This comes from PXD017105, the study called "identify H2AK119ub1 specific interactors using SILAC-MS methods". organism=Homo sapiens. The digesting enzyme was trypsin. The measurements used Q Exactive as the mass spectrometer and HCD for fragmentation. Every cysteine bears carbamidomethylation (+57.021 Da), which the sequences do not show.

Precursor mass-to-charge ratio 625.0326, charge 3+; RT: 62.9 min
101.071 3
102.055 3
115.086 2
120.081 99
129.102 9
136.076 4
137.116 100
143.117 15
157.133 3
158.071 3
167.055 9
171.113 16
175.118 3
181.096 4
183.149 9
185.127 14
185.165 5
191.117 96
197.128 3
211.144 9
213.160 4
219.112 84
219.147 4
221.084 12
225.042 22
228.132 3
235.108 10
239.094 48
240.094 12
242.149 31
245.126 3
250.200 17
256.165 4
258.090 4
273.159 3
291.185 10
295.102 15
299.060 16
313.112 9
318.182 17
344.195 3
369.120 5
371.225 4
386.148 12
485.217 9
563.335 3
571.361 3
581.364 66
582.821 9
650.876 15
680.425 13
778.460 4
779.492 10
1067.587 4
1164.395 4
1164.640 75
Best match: AFVAALK[+8.0142]PCQVVPIVSR[+10.0083] [99%]
Molecular formula: C73[13C]12H143N17[15N]6O21S; Calculated mass: 1872.0774 Da; Matched intensity: 68%; Bonds covered: 10 of 16; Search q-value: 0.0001; Source protein: 5' exonuclease Apollo (DCLRE1B, Q9H816); Position in protein: 284-300; Species: Homo sapiens; Stretches of unproven order: A1-F2, A4-L6, C9-Q10, P13-I14, V15-S16
Ion assignments:
  101.071 immonium Q
  120.081 immonium F
  143.117 VA-CO internal
  171.113 VA internal
  183.149 PI-CO internal
  185.127 y1
  185.165 IV-CO internal
  191.117 a2
  197.128 VP internal
  211.144 PI internal
  213.160 IV internal
  219.112 b2
  228.132 QV internal
  242.149 VAA internal
  250.200 LK[+8.0142] internal
  256.165 AAL internal
  258.090 PC internal
  291.185 y5++
  318.182 b3
  371.225 y3
  386.148 PCQ internal
  485.217 PCQV internal
  581.364 y5
  582.821 y10++
  650.876 y11++
  680.425 y6
  778.460 y14++
  779.492 y7
  1067.587 y9
  1164.640 y10